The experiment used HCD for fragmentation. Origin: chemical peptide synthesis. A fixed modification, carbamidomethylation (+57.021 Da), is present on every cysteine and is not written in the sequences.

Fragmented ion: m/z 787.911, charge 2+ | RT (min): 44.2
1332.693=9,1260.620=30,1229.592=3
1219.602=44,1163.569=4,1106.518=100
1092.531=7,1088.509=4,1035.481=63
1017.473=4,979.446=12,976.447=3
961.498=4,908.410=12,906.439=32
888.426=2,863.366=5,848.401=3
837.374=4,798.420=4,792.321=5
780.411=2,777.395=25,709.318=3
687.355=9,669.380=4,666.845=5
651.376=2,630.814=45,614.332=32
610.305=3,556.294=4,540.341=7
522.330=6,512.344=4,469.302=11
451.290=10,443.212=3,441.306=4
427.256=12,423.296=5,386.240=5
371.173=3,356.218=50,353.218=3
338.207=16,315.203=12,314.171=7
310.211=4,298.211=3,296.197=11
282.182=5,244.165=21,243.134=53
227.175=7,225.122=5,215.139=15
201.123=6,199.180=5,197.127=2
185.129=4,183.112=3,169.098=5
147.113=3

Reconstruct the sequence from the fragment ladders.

A neutral mass of 1573.807 Da follows from the precursor at m/z 787.911 with charge 2+.

y series, read from the C-terminus, beginning at water plus a proton (19.018):
y1 147.113: +128.095 = K
y2 244.165: +97.052 = P
y3 315.203: +71.038 = A
y4 386.240: +71.037 = A
y6 614.332: +228.092 = a gap consistent with D + L/I, or E + V, or M + P, or N + N
y7 777.395: +163.063 = Y
y8 906.439: +129.044 = E
y9 1035.481: +129.042 = E
y10 1106.518: +71.037 = A
y11 1219.602: +113.084 = L/I
y12 1332.693: +113.091 = L/I
The last y ion falls 242.12 short of MH+, which corresponds to a gap consistent with E + L/I, or K + N

We read the b series from the N-terminus, starting from a proton (1.007):
b2 243.134: +242.127 = a gap consistent with E + L/I, or K + N
b3 356.218: +113.084 = L/I
b4 469.302: +113.084 = L/I
b5 540.341: +71.039 = A
b6 669.380: +129.039 = E
b7 798.420: +129.040 = E
b 1260.620: +462.200 = an unread stretch
Gap between the last b ion and the whole peptide (MH+, less water): 296.18 = an unread stretch

These singly charged ions give only part of the sequence: [242.127]LLAEEY[228.092]AAPK. Any L could be I.

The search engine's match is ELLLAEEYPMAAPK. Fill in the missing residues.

EL accounts for the 242.127 gap (calc. 242.127).
PM accounts for the 228.092 gap (calc. 228.093).
The whole peptide comes to 1573.806 Da, against 1573.807 measured.

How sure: high, 99%
Explained peaks:
  147.113 y1
  169.098 AP internal
  185.129 LA internal
  199.180 LL-CO internal
  215.139 a2
  225.122 b2-H2O
  227.175 LL internal
  243.134 b2
  244.165 y2
  298.211 LLA internal
  314.171 LAE internal
  315.203 y3
  338.207 b3-H2O
  356.218 b3
  371.173 PMAA internal
  386.240 y4
  427.256 LLAE internal
  441.306 a4
  443.212 LAEE internal
  451.290 b4-H2O
  469.302 b4
  512.344 a5
  522.330 b5-H2O
  540.341 b5
  610.305 y11 2+
  614.332 y6
  651.376 b6-H2O
  666.845 y12 2+
  669.380 b6
  777.395 y7
  780.411 b7-H2O
  798.420 b7
  888.426 y8-H2O
  906.439 y8
  1017.473 y9-H2O
  1035.481 y9
  1088.509 y10-H2O
  1106.518 y10
  1219.602 y11
  1260.620 b11
  1332.693 y12